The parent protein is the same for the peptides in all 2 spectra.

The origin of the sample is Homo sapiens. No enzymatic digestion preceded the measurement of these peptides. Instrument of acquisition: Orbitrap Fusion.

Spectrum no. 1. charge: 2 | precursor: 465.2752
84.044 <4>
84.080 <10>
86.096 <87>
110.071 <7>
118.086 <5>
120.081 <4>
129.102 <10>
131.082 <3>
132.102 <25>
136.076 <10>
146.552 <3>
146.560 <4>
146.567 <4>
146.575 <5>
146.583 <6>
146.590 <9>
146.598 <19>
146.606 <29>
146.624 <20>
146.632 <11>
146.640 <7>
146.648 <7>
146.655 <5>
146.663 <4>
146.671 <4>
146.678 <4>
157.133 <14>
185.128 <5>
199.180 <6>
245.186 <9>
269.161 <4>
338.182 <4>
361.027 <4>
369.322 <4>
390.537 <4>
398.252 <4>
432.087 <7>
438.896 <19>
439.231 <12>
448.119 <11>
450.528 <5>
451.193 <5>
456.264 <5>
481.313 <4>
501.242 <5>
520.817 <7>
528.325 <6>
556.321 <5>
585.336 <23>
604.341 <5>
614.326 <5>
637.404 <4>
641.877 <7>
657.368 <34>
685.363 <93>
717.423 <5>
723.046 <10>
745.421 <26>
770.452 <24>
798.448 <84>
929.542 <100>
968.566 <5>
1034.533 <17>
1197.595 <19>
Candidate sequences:
* ALGRSAELL, probability 99%
Identified fragments: 132.10 y(1) | 245.19 y(2) | 745.42 y(7) | 185.13 b(2) | 398.25 b(4) | 556.32 b(6) | 685.36 b(7) | 798.45 b(8) | 157.13 a(2) | 528.33 a(6) | 657.37 a(7) | 770.45 a(8) | 929.54 prec | 84.04 imm. E-H2O | 86.10 imm. L/I

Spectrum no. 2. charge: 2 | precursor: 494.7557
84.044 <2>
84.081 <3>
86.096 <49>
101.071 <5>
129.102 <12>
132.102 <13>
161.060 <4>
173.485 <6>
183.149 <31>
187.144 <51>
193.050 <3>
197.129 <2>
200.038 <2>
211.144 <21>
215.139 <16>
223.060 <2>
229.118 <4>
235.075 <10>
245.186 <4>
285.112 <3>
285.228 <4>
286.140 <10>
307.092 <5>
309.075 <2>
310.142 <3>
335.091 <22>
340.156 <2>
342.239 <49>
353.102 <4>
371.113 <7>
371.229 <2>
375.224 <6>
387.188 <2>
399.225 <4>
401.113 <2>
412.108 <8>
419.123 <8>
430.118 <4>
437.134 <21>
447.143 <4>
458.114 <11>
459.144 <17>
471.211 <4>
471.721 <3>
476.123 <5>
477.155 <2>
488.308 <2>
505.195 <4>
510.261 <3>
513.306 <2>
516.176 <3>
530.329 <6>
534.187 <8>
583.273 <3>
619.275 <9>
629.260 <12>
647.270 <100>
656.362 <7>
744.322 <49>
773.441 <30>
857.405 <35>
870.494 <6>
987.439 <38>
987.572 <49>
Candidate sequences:
* SM[Oxidation]SDPIPII, probability 99%
Identified fragments: 132.10 y(1) | 245.19 y(2) | 342.24 y(3) | 235.08 b(2) | 437.13 b(4) | 534.19 b(5) | 647.27 b(6) | 744.32 b(7) | 857.41 b(8) | 419.12 b(4)-H2O | 516.18 b(5)-H2O | 583.27 b(6)-CH4SO | 629.26 b(6)-H2O | 619.28 a(6) | 183.15 PI-CO internal | 211.14 PI internal | 86.10 imm. L/I
Likely interfering peptide: TLGDLLKEV/2 at m/z 494.29, with 215.14 b(2) | 375.22 y(3) | 387.19 b(4) | 488.31 y(4) | 773.44 y(7) | 870.49 b(8)

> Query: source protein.
Unconventional myosin-X (MYO10, Q9HD67).